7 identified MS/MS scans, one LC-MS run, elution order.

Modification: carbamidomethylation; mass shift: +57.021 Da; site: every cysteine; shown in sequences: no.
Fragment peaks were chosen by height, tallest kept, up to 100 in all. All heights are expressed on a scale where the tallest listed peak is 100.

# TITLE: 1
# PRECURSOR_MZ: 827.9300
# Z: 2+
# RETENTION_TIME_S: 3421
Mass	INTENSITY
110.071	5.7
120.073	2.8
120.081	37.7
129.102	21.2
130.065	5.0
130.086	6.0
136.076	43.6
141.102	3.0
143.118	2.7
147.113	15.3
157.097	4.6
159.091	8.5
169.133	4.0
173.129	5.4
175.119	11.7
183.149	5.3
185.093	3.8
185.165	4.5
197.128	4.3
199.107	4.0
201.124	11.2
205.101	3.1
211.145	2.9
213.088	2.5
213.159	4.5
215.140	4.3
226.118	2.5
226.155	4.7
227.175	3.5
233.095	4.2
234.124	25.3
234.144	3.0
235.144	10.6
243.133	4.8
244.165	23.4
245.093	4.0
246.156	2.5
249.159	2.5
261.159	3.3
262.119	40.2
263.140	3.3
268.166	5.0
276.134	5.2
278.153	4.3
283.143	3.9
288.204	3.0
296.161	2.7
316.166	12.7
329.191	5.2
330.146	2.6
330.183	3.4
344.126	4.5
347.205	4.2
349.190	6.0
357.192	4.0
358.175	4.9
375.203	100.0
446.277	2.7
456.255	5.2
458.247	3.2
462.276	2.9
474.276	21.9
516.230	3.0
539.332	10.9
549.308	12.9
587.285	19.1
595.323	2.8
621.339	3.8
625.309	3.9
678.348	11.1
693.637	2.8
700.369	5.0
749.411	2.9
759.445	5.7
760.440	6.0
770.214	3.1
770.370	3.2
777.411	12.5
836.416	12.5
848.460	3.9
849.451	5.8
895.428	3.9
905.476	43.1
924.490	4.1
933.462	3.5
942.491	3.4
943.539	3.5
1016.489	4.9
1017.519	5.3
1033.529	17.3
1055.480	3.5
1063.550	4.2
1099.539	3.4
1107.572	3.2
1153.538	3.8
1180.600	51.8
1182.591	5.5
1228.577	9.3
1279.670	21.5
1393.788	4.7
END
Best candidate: NFLVFQGAVESIAMK isolated at M+1, 90%
PTMs: none
Calculated monoisotopic mass: 1652.8596 Da
Precursor neutral mass: 1653.845 Da (M+1 peak)
Stretches of unproven order: N1-F2
Marked peaks: 147.113 (y1), 278.153 (y2), 349.190 (y3), 462.276 (y4), 549.308 (y5), 678.348 (y6), 777.411 (y7), 848.460 (y8), 905.476 (y9), 1033.529 (y10), 1180.600 (y11), 1279.670 (y12), 262.119 (b2), 375.203 (b3), 474.276 (b4), 621.339 (b5), 129.102 (y1-H2O), 130.086 (y1-NH3), 245.093 (b2-NH3), 357.192 (b3-H2O), 358.175 (b3-NH3), 456.255 (b4-H2O), 234.124 (a2), 347.205 (a3), 446.277 (a4), 173.129 (internal-SI-CO), 185.165 (internal-LV-CO), 201.124 (internal-SI), 213.159 (internal-LV), 261.159 (internal-FL), 276.134 (internal-FQ), 120.081 (imm(F))

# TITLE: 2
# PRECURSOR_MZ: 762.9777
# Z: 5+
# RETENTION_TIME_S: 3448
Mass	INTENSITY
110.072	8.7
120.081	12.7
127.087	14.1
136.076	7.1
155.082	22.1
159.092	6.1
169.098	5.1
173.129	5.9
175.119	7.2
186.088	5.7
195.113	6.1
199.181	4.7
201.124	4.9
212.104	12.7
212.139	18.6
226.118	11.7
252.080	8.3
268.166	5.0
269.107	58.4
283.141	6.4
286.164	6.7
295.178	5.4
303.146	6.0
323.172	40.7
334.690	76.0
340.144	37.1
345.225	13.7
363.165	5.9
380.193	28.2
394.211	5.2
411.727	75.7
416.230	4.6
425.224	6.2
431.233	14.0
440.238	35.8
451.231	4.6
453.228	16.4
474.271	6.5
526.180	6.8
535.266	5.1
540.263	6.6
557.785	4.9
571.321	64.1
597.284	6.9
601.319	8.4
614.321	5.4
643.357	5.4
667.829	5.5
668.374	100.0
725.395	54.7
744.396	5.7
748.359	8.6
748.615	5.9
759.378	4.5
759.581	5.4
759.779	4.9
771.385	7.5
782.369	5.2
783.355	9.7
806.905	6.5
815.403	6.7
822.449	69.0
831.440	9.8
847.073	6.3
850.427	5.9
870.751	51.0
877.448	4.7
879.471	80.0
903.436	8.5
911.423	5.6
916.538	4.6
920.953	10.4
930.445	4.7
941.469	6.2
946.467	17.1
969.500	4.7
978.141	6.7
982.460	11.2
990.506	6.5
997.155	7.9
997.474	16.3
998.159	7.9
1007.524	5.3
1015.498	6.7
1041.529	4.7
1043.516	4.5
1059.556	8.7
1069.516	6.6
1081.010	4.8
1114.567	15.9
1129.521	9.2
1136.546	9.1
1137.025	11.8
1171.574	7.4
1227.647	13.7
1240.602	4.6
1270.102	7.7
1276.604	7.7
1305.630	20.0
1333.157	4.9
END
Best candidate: MHAISGWQAFFPMHFQAFHPAVAPPQGPGPPELGR, 99%
PTMs: none
Calculated monoisotopic mass: 3809.8500 Da
Precursor neutral mass: 3809.852 Da
Stretches of unproven order: M1-H2, P12-V22, L33-G34
Marked peaks: 175.119 (y1), 345.225 (y3), 474.271 (y4), 571.321 (y5), 286.164 (y5²⁺), 668.374 (y6), 334.690 (y6²⁺), 725.395 (y7), 822.449 (y8), 411.727 (y8²⁺), 879.471 (y9), 440.238 (y9²⁺), 1007.524 (y10), 601.319 (y12²⁺), 269.107 (b2), 340.144 (b3), 453.228 (b4), 540.263 (b5), 597.284 (b6), 783.355 (b7), 911.423 (b8), 982.460 (b9), 1129.521 (b10), 1276.604 (b11), 1270.102 (b22²⁺), 847.073 (b22³⁺), 1305.630 (b23²⁺), 870.751 (b23³⁺), 978.141 (b26³⁺), 997.155 (b27³⁺), 431.233 (y9-H2O²⁺), 990.506 (y10-NH3), 1333.157 (y25-NH3²⁺), 759.378 (precursor-H2O⁵⁺), 759.581 (precursor-NH3⁵⁺), 127.087 (internal-GP-CO), 155.082 (internal-GP), 169.098 (internal-PA), 173.129 (internal-IS-CO), 186.088 (internal-QG), 195.113 (internal-PP), 201.124 (internal-IS), 212.104 (internal-GPG), 226.118 (internal-PQ), 268.166 (internal-PAV), 283.141 (internal-PQG), 323.172 (internal-PPQ), 380.193 (internal-PPQG), 394.211 (internal-APPQ), 110.072 (imm(H)), 120.081 (imm(F)), 159.092 (imm(W)), 759.779 (precursor-NH3⁵⁺ isotope)

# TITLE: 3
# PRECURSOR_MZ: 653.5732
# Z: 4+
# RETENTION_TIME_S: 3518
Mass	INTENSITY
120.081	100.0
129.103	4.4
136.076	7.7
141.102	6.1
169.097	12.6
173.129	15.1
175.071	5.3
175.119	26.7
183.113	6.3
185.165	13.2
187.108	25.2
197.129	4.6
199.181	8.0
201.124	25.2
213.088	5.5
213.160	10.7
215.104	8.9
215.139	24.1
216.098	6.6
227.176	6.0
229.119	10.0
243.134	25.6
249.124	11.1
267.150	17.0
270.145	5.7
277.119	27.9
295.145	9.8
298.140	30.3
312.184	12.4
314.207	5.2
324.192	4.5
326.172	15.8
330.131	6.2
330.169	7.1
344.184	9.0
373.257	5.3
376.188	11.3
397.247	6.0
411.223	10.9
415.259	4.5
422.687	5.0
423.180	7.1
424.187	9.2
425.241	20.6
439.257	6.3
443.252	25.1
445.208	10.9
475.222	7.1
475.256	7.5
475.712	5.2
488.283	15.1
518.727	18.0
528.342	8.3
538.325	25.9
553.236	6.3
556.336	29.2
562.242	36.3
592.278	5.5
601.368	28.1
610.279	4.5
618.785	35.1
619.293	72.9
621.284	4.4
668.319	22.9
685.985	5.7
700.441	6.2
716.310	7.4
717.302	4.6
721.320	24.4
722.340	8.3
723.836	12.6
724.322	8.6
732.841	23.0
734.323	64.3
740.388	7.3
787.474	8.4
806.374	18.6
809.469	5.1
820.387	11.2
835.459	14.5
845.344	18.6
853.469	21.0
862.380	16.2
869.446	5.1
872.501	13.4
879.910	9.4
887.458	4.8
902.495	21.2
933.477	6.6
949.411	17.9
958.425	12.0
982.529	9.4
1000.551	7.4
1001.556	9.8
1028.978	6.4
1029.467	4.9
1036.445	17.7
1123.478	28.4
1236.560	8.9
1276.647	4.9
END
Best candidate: IETVLPAEFFEVLSSSQN(deam)GSYHR, 99%
PTMs: deamidation on N18
Calculated monoisotopic mass: 2610.2602 Da
Precursor neutral mass: 2610.264 Da
Stretches of unproven order: I1-E2, P6-E8, G19-H22
Marked peaks: 175.119 (y1), 619.293 (y5), 734.323 (y6), 862.380 (y7), 949.411 (y8), 1036.445 (y9), 518.727 (y9²⁺), 1123.478 (y10), 562.242 (y10²⁺), 1236.560 (y11), 618.785 (y11²⁺), 668.319 (y12²⁺), 732.841 (y13²⁺), 806.374 (y14²⁺), 879.910 (y15²⁺), 685.985 (y18³⁺), 243.134 (b2), 344.184 (b3), 443.252 (b4), 556.336 (b5), 853.469 (b8), 1276.647 (b11), 716.310 (y6-H2O), 717.302 (y6-NH3), 422.687 (y7-H2O²⁺), 423.180 (y7-NH3²⁺), 553.236 (y10-H2O²⁺), 723.836 (y13-H2O²⁺), 724.322 (y13-NH3²⁺), 326.172 (b3-H2O), 425.241 (b4-H2O), 538.325 (b5-H2O), 835.459 (b8-H2O), 982.529 (b9-H2O), 215.139 (a2), 415.259 (a4), 528.342 (a5), 141.102 (internal-PA-CO), 169.097 (internal-PA), 173.129 (internal-TV-CO), 175.071 (internal-SS), 183.113 (internal-TV-H2O), 185.165 (internal-VL-CO), 201.124 (internal-TV), 213.160 (internal-VL), 216.098 (internal-SQ), 229.119 (internal-EV), 249.124 (internal-EF-CO), 267.150 (internal-FF-CO), 277.119 (internal-EF), 295.145 (internal-FF), 298.140 (internal-PAE), 314.207 (internal-TVL), 330.169 (internal-ETV), 376.188 (internal-FEV), 411.223 (internal-LPAE), 424.187 (internal-EFF), 445.208 (internal-PAEF), 592.278 (internal-PAEFF), 721.320 (internal-PAEFFE), 120.081 (imm(F)), 136.076 (imm(Y))

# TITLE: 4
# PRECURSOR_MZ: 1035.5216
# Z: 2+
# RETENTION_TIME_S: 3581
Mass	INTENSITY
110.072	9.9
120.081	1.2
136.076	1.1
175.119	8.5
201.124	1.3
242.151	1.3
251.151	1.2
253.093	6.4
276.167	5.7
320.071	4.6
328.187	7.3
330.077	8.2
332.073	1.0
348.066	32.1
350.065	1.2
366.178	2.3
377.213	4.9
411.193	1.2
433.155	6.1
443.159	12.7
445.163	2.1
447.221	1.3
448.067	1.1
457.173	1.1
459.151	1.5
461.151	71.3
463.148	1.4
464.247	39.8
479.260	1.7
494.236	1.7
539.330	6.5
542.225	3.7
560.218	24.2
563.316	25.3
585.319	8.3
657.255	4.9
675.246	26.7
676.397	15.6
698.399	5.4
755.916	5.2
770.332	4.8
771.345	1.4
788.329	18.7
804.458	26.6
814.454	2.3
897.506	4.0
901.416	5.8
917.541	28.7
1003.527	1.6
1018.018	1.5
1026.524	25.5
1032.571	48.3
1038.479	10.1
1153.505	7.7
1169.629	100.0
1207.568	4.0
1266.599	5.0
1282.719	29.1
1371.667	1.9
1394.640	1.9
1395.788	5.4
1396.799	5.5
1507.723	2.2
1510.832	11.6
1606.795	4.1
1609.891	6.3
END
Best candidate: CDAIVDLIHDIQIVSTTR isolated at M+1, 90%
PTMs: only the fixed ones
Calculated monoisotopic mass: 2068.0623 Da
Precursor neutral mass: 2069.029 Da (M+1 peak)
Stretches of unproven order: C1-D2, A3-I4
Marked peaks: 175.119 (y1), 276.167 (y2), 377.213 (y3), 464.247 (y4), 563.316 (y5), 676.397 (y6), 804.458 (y7), 917.541 (y8), 1032.571 (y9), 1169.629 (y10), 585.319 (y10²⁺), 1282.719 (y11), 1395.788 (y12), 698.399 (y12²⁺), 1510.832 (y13), 755.916 (y13²⁺), 1609.891 (y14), 897.506 (y16²⁺), 447.221 (y4-NH3), 1026.524 (precursor-NH3²⁺), 242.151 (internal-IQ), 251.151 (internal-IH), 253.093 (internal-HD), 328.187 (internal-IVD), 366.178 (internal-IHD), 479.260 (internal-DLIH), 494.236 (internal-HDIQ), 110.072 (imm(H)), 1396.799 (y12 isotope)

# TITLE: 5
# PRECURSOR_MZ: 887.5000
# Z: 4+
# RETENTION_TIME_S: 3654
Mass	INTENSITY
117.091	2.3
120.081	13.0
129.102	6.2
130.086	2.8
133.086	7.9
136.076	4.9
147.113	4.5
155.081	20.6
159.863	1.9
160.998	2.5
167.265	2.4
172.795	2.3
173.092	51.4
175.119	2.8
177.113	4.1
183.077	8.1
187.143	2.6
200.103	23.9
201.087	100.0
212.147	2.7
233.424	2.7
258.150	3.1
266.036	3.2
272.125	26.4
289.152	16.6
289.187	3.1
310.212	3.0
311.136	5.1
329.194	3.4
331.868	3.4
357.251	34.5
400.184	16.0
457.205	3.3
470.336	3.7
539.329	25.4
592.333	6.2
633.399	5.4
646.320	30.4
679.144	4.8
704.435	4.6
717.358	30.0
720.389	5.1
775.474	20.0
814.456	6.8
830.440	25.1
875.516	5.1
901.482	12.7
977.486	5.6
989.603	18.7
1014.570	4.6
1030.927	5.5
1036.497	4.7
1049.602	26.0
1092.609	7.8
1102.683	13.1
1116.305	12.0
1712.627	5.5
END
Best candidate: AEAQGSTTLLVSYRHGHVHLSAKITIAAYLPLK isolated at M+1, 90%
PTMs: none
Calculated monoisotopic mass: 3544.9518 Da
Precursor neutral mass: 3545.971 Da (M+1 peak)
Stretches of unproven order: A1-E2, S6-K23, T25-I26, P31-L32
Marked peaks: 147.113 (y1), 357.251 (y3), 470.336 (y4), 633.399 (y5), 704.435 (y6), 775.474 (y7), 989.603 (y9), 1102.683 (y10), 1049.602 (y29³⁺), 201.087 (b2), 272.125 (b3), 400.184 (b4), 457.205 (b5), 129.102 (y1-H2O), 130.086 (y1-NH3), 183.077 (b2-H2O), 173.092 (a2), 200.103 (internal-AQ), 136.076 (imm(Y))

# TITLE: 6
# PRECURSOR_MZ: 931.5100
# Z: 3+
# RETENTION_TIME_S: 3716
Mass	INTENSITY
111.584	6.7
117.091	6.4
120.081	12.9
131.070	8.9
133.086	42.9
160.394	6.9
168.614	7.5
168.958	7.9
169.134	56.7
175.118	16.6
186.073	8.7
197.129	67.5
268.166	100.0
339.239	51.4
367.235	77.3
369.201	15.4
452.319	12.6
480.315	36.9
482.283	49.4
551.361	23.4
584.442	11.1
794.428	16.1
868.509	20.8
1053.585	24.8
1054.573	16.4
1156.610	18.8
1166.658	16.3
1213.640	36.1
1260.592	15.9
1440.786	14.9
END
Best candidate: PVAVLAQDTSMVTALQLGQSSLVLGHR isolated at M+1, 90%
PTMs: none
Calculated monoisotopic mass: 2790.5062 Da
Precursor neutral mass: 2791.508 Da (M+1 peak)
Stretches of unproven order: P1-V2, Q7-Q16, G18-Q19, S20-V23, G25-H26
Marked peaks: 175.118 (y1), 369.201 (y3), 482.283 (y4), 868.509 (y8), 1053.585 (y10), 1166.658 (y11), 1156.610 (y22²⁺), 197.129 (b2), 268.166 (b3), 367.235 (b4), 480.315 (b5), 551.361 (b6), 169.134 (a2), 339.239 (a4)

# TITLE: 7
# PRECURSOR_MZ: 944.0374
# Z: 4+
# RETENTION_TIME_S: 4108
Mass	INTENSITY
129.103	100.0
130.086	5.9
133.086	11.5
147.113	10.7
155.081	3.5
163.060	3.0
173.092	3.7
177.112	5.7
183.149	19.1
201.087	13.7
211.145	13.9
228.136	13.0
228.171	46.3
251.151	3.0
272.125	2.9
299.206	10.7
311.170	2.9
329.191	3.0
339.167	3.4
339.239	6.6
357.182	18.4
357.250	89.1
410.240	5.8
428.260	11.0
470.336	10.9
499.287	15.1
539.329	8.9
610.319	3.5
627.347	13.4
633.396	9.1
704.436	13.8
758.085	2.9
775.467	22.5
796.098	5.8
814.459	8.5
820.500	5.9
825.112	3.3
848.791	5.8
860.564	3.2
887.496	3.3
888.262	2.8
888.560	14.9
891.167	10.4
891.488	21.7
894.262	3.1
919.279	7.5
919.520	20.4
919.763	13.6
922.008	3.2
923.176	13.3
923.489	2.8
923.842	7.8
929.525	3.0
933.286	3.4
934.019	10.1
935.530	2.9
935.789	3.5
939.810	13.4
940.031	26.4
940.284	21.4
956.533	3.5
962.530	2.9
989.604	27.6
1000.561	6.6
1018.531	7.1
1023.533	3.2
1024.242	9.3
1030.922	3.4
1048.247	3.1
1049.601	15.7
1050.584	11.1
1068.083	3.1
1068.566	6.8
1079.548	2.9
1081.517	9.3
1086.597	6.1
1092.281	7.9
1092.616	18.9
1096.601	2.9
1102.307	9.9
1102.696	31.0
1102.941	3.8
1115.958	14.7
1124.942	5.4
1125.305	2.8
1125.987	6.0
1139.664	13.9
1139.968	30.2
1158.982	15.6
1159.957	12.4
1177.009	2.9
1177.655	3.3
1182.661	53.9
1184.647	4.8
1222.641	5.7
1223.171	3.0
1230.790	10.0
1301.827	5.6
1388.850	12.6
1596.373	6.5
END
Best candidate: VKAEAQGSTTLLVSYRHGHVHLSAKITIAAYLPLK, 99%
PTMs: none
Calculated monoisotopic mass: 3772.1152 Da
Precursor neutral mass: 3772.120 Da
Stretches of unproven order: V1-K2, G7-L11, L12-H19, P33-L34
Marked peaks: 147.113 (y1), 357.250 (y3), 470.336 (y4), 633.396 (y5), 704.436 (y6), 775.467 (y7), 888.560 (y8), 989.604 (y9), 1102.696 (y10), 1230.790 (y11), 1301.827 (y12), 1388.850 (y13), 1049.601 (y29³⁺), 1092.281 (y30³⁺), 1115.958 (y31³⁺), 1158.982 (y32³⁺), 1182.661 (y33³⁺), 228.171 (b2), 299.206 (b3), 499.287 (b5), 627.347 (b6), 1086.597 (b11), 1018.531 (b19²⁺), 1068.083 (b20²⁺), 758.085 (b21³⁺), 891.167 (b25³⁺), 962.530 (b27³⁺), 129.103 (y1-H2O), 130.086 (y1-NH3), 339.239 (y3-H2O), 211.145 (b2-NH3), 410.240 (b4-H2O), 610.319 (b6-NH3), 1068.566 (b11-H2O), 1184.647 (b22-NH3²⁺), 173.092 (internal-AE-CO), 201.087 (internal-AE), 251.151 (internal-HL), 272.125 (internal-AEA), 1092.616 (y30³⁺ isotope)

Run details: Sample from Homo sapiens. The peptides result from digestion with trypsin. Method used for fragmentation: HCD.